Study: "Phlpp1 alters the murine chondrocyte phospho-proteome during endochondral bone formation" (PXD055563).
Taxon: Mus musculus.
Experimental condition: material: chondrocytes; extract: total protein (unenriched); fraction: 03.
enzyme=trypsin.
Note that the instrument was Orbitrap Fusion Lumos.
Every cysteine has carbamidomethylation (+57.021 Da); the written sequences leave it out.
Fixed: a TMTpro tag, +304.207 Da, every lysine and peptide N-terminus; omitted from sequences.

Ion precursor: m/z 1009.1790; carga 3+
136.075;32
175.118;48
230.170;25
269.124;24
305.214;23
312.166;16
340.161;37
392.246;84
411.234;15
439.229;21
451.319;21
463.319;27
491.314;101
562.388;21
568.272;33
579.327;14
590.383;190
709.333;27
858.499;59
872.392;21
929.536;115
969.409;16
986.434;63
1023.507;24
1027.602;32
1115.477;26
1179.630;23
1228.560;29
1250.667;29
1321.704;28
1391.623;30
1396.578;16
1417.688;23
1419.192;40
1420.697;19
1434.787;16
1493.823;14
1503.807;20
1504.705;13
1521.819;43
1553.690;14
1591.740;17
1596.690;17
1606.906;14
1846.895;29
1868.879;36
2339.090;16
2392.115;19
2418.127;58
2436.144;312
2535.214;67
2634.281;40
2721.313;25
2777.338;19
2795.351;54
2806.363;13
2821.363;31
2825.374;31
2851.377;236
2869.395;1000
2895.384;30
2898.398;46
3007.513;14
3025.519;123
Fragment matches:
ion	m/z
y1	175.118
y5^2	269.124
y7	709.333
y8	872.392
y9	986.434
y10	1115.477
y11	1228.560
y12	1391.623
y13	1504.705
y14	1591.740
y17	1846.895
y23	2339.090
y24	2436.144
y25	2535.214
y26	2634.281
b1	392.246
b2	491.314
b3	590.383
b7	858.499
b8	929.536
b10	1179.630
b11	1250.667
b12	1321.704
b13	1434.787
b14	1521.819
y9-NH3	969.409
y24-H2O	2418.127
b14-H2O	1503.807
a2	463.319
a3	562.388
a14	1493.823
p	3025.519
int. PGGGA	340.161
int. PGGGAV	439.229
Imm-Y	136.075
cleaved tag	305.214
ID: SVVPGGGAVEAALSIYLENYATSMGSR plus a sodium ion in place of a proton (+21.982 Da), site not determined (90%)
Organism: Mus musculus | Precursor neutral mass: 3024.515 Da